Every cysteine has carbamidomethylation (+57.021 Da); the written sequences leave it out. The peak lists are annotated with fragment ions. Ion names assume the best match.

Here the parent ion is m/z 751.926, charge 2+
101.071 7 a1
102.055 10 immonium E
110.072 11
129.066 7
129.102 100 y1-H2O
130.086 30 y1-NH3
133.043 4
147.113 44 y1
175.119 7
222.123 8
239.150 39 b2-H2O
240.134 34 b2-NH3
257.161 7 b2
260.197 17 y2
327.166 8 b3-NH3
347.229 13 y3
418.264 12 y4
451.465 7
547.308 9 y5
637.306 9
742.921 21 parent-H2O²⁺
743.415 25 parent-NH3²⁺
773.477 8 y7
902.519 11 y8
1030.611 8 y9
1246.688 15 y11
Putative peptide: QKSEKELLEASLK
Chance of being right: 99%
Modified residues: none
Calculated mass: 1501.8352 Da
Cleavages seen: 9 of 12
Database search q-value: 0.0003

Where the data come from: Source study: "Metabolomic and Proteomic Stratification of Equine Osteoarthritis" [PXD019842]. Derived from Equus caballus. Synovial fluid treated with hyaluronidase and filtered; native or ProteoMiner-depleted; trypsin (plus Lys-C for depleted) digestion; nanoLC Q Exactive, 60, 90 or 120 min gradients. Sample conditions: material: synovial fluid; extract: native (no depletion). Protease for the digest: trypsin. Instrument of acquisition: Q Exactive.